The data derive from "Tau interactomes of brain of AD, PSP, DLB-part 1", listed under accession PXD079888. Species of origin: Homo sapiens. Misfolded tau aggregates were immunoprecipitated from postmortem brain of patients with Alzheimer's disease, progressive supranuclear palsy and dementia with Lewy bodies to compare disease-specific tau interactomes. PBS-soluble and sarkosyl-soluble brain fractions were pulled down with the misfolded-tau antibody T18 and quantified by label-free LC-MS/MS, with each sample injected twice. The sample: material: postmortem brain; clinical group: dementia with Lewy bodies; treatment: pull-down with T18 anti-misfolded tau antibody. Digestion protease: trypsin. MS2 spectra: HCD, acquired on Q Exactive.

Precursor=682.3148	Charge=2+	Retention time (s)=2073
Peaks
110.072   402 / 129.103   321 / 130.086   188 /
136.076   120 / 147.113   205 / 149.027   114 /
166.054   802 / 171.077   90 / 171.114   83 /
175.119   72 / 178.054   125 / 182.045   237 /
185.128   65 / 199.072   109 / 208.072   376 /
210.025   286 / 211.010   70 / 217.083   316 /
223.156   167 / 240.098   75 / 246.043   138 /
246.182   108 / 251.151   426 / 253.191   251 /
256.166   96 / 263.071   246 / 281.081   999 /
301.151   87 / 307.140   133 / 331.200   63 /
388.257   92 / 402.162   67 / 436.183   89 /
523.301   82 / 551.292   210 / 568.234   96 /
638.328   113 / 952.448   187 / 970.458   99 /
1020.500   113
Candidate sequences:
* HLSNVSSTGSIDM(+15.99) | 0.99
Modified residues: oxidation on M13; Elemental formula: C54H90N16O23S; Mass error: +4.8 ppm; Share of listed intensity explained: 52%; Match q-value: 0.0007; Species: Homo sapiens; Precursor neutral mass: 1362.615 Da
Peaks accounted for: 110.072 = Imm-H, 166.054 = y1, 217.083 = y2-CH4SO, 223.156 = a2, 251.151 = b2, 263.071 = y2-H2O, 281.081 = y2, 301.151 = internal SNV, 523.301 = a5, 551.292 = b5, 638.328 = b6, 952.448 = b10-H2O, 970.458 = b10